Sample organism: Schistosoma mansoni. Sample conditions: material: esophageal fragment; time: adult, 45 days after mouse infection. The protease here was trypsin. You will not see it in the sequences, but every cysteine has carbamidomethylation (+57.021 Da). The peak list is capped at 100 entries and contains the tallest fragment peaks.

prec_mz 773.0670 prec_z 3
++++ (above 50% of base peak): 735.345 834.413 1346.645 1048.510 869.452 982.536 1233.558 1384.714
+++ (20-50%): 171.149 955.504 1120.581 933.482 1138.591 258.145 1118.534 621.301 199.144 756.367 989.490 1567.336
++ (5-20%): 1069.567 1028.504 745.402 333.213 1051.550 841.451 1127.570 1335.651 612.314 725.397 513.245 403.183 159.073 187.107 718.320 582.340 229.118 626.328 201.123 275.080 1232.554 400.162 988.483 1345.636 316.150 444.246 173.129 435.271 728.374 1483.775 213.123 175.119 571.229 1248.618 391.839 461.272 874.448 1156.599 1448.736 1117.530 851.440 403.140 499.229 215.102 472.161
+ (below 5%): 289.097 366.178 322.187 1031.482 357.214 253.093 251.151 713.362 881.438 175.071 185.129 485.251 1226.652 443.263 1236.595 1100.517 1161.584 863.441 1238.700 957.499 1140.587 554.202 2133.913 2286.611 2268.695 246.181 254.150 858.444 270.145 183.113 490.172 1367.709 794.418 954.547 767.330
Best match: TGVVFDHLISSIDVVNCQSVK - 99%
Modified residues: only the fixed ones | Molecular formula: C101H165N27O33S | Precursor mass error: +0.3 ppm | Bonds covered: 15 of 20 | Species: Schistosoma mansoni | Stretches of unproven order: T1-V3, F5-H7, V20-K21
Assignments: internal IS-CO = 173.129, internal SS = 175.071, internal IS-H2O = 183.113, internal SV = 187.107, internal IS = 201.123, internal DV = 215.102, internal ID = 229.118, y(2) = 246.181, internal HL = 251.151, internal DH = 253.093, b(3) = 258.145, internal NC = 275.080, internal CQ = 289.097, internal SID = 316.150, y(3) = 333.213, b(4) = 357.214, internal DHL = 366.178, internal FDH = 400.162, internal NCQ = 403.140, internal SSID = 403.183, y(4)-H2O = 443.263, y(4)-NH3 = 444.246, y(4) = 461.272, internal NCQS = 490.172, internal VFDH = 499.229, internal FDHL = 513.245, y(5) = 621.301, y(6)-NH3 = 718.320, a(7) = 728.374, y(6) = 735.345, b(7) = 756.367, y(7) = 834.413, a(8) = 841.451, b(8)-H2O = 851.440, b(8) = 869.452, y(8) = 933.482, a(9) = 954.547, b(9) = 982.536, y(9)-NH3 = 1031.482, y(9) = 1048.510, b(10)-H2O = 1051.550, b(10) = 1069.567, b(11)-H2O = 1138.591, b(11) = 1156.599, y(10) = 1161.584, y(11) = 1248.618, y(12) = 1335.651, b(13) = 1384.714, y(13) = 1448.736, b(14) = 1483.775
Likely interfering peptide: VVLDENEYFLFR (2+), giving y(1) = 175.119, b(2) = 199.144, y(2) = 322.187, y(3) = 435.271, y(4) = 582.340, y(5) = 745.402, y(6) = 874.448, y(7) = 988.483, y(8) = 1117.530, y(9) = 1232.554, y(10) = 1345.636